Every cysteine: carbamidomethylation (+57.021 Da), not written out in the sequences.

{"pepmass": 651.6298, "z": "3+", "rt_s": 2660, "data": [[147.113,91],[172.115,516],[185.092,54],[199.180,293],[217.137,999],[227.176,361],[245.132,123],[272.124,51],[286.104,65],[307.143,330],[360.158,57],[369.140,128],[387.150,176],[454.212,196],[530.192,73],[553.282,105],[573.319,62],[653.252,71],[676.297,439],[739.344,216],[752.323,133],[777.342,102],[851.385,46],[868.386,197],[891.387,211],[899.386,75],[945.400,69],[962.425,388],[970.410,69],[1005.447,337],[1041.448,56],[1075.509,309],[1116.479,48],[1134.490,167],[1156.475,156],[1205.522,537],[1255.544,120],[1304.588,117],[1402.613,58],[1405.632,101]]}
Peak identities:
147.113 y1 +K
307.143 y2 +C
454.212 y3 +F
553.282 y4 +V
739.344 y6 +GE
868.386 y7 +E
1005.447 y8 +H
1134.490 y9 +E
1205.522 y10 +A
1304.588 y11 +V
1405.632 y12 +T
245.132 b2 +ML
360.158 b3 +D
1116.479 y9-H2O
217.137 a2
Likeliest peptide: MLDSTTVAEHEGEVFCK
Confidence in the match: 99%
Modifications: only the fixed ones
Error: +1.0 ppm
Share of listed intensity explained: 47%
Backbone bonds with an ion: 13 of 16
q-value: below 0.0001
Protein match: Putative crp1/csrp1/crip1 (G4VJG3)
Residues: 39-55
Species: Schistosoma mansoni
Order taken from the database: M1-L2, S4-T5, G12-E13

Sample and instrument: The sample was prepared from Schistosoma mansoni. The sample: material: esophageal fragment; time: adult, 45 days after mouse infection. The peptides result from digestion with trypsin.